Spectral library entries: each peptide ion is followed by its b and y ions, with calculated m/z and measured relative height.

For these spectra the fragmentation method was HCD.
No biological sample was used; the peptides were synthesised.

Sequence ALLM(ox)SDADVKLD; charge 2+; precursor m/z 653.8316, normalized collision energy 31
185.128 90 b2
247.129 32 y2
298.213 67 b3
375.224 80 y3
445.248 30 b4
474.292 33 y4
505.229 11 y9++
532.280 6 b5
561.771 52 y10++
589.319 12 y5
618.313 6 y11++
647.307 6 b6
660.356 21 y6
775.383 24 y7
833.371 15 b8
862.415 100 y8
932.439 17 b9
1009.451 67 y9
1060.534 4 b10
1122.535 32 y10

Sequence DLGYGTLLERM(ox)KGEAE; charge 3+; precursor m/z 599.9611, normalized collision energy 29
148.060 7 y1
219.098 2 y2
229.118 24 b2
286.140 13 b3
405.162 1 y4
533.257 1 y5
539.763 1 y9++
596.306 3 y10++
646.829 4 y11++
675.340 34 y12++
756.872 20 y13++
785.383 100 y14++
836.393 2 y7
965.436 1 y8
1078.520 2 y9

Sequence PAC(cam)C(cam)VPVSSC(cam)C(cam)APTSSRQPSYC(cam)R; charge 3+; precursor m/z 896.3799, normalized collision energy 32
169.097 4 b2
175.119 1 y1
329.128 15 b3
489.158 11 b4
498.213 2 y3
588.227 8 b5
682.298 2 y5
865.364 1 y14++
908.880 3 y15++
952.396 6 y16++
1001.930 4 y17++
1050.456 100 y18++
1051.947 18 b19++
1099.991 8 y19++
1180.006 9 y20++
1260.021 6 y21++
1295.540 5 y22++

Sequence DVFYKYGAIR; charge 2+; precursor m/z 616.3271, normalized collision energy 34
175.119 43 y1
215.103 53 b2
288.203 7 y2
354.214 18 y6++
359.240 4 y3
362.171 36 b3
416.262 36 y4
435.745 15 y7++
509.279 39 y8++
525.234 2 b4
558.814 11 y9++
579.325 100 y5
707.420 67 y6
816.393 3 b6
870.483 48 y7
1017.552 23 y8

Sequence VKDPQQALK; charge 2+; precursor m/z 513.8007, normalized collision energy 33
147.113 32 y1
228.171 18 b2
260.197 4 y2
331.234 3 y3
342.706 4 y6++
343.198 22 b3
440.748 3 b8++
459.293 7 y4
464.267 29 y8++
587.351 6 y5
684.404 100 y6
696.367 3 b6
767.405 4 b7
799.431 74 y7
927.526 7 y8

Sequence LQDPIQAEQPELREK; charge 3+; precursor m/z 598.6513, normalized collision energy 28
147.113 1 y1
242.150 27 b2
357.177 14 b3
386.222 7 y6++
432.257 2 y3
454.230 5 b4
545.341 4 y4
550.291 5 y9++
567.314 2 b5
614.320 9 y10++
670.862 5 y11++
674.383 1 y5
695.372 3 b6
719.388 84 y12++
766.409 3 b7
771.436 28 y6
776.902 100 y13++
824.420 1 b14++
840.931 12 y14++
895.452 2 b8
899.495 6 y7
1028.537 4 y8
1099.574 8 y9
1227.633 5 y10

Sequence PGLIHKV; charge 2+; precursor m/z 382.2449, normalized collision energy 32
118.086 10 y1
155.081 91 b2
246.181 84 y2
259.658 4 b5++
268.166 86 b3
323.705 47 b6++
381.250 20 b4
383.240 100 y3
496.324 20 y4
518.309 18 b5
609.408 11 y5
646.404 5 b6
666.430 79 y6

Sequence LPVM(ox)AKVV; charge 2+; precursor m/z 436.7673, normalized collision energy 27
118.086 14 y1
211.144 37 b2
217.155 9 y2
331.699 3 y6++
378.228 9 b7++
380.225 100 y7++
416.287 3 y4
528.285 6 b5
563.322 11 y5
656.380 13 b6
662.391 17 y6
755.448 7 b7
759.443 16 y7

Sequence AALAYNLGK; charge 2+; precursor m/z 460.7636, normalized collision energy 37
143.081 62 b2
147.113 14 y1
204.134 68 y2
256.166 32 b3
317.218 73 y3
327.203 5 b4
431.261 49 y4
594.325 70 y5
665.362 100 y6
778.446 21 y7
849.483 3 y8